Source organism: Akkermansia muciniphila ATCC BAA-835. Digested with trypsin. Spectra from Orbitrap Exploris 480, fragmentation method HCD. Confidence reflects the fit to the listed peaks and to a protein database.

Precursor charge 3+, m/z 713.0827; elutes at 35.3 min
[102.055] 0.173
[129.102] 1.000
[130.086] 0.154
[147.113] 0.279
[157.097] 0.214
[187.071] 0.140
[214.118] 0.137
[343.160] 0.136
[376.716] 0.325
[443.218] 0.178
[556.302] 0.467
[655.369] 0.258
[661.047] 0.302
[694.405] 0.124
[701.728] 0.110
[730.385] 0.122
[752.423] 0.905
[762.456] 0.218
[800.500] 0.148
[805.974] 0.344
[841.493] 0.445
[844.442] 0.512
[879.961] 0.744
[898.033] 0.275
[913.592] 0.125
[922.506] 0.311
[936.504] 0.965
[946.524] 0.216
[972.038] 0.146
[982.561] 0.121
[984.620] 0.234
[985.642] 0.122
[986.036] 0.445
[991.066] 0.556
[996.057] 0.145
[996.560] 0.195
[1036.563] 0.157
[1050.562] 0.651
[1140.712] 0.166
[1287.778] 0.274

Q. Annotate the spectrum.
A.
147.113 → y1
800.500 → y7
913.592 → y8
984.620 → y9
1140.712 → y11
1287.778 → y12
762.456 → y14++
805.974 → y15++
841.493 → y16++
898.033 → y17++
991.066 → y19++
661.047 → y19+++
157.097 → b2
214.118 → b3
343.160 → b4
946.524 → b19++
996.057 → b20++
130.086 → y1-NH3
982.561 → y19-NH3++
129.102 → a2
187.071 → int GE
102.055 → E immonium
996.560 → b20++ iso1

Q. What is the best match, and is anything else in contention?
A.
  GVGELASHVFGVAISRPTLVK | very likely
Probably mixed in: AALQGSYIVRREDIDAIVEPVLMHR (4+), giving y3 443.218, y4 556.302, y5 655.369, y6 752.423